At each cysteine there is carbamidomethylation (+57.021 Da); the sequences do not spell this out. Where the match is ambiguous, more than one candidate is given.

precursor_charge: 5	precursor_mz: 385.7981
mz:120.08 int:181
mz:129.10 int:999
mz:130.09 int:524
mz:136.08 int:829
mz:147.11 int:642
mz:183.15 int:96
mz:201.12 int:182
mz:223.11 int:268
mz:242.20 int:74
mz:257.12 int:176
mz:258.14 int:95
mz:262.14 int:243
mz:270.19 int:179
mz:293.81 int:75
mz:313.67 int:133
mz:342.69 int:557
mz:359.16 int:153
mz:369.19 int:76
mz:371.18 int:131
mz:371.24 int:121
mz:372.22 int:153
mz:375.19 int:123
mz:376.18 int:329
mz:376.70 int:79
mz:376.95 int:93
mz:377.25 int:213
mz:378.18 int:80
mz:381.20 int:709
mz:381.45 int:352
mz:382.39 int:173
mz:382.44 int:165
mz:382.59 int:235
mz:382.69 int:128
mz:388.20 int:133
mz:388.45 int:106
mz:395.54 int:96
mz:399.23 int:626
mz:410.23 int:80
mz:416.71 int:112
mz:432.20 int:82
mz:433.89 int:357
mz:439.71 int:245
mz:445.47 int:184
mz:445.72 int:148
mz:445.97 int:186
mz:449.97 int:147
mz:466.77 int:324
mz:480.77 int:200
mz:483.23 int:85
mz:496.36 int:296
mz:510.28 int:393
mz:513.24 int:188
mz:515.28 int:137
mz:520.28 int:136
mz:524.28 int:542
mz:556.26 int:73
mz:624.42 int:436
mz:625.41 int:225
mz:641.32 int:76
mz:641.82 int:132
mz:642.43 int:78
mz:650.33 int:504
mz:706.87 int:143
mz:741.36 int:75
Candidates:
- RLEERLYSHDLHNDK, probability 99%
Calculated monoisotopic mass: 1923.9551 Da | Mass error: -0.5 ppm | Explained intensity: 59% | Bond coverage: 11 of 14
Assignments: y1 = 147.11; y2 = 262.14; y3 = 376.18; y4 = 513.24; y4 2+ = 257.12; y5 2+ = 313.67; y6 = 741.36; y6 2+ = 371.18; y7 2+ = 439.71; y8 2+ = 483.23; b2 = 270.19; b3 = 399.23; b5 2+ = 342.69; b7 2+ = 480.77; b8 2+ = 524.28; b9 3+ = 395.54; b10 2+ = 650.33; b10 3+ = 433.89; b11 2+ = 706.87; y1-H2O = 129.10; y1-NH3 = 130.09; y3-NH3 = 359.16; b8-H2O 2+ = 515.28; b10-H2O 2+ = 641.32; b10-NH3 2+ = 641.82; a2 = 242.20; a3 = 371.24; p-NH3 5+ = 382.39; Y immonium = 136.08; p-NH3 5+ iso1 = 382.59

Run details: The origin of the sample is Trichoplusia ni. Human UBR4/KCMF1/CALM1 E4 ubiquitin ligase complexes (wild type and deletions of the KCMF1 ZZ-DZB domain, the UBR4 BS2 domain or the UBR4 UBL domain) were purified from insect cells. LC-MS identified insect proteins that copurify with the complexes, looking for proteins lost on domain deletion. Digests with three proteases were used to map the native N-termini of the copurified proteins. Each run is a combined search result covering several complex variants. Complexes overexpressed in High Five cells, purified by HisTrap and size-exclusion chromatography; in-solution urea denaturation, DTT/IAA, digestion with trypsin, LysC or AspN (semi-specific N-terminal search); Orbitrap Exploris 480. Sample conditions: strain: High Five cells; material: purified recombinant human UBR4/KCMF1/CALM1 complex with copurified insect proteins; extract: HisTrap affinity and size-exclusion purification. The peptides result from digestion with trypsin. Fragment spectra were generated by HCD and measured on Orbitrap Exploris 480.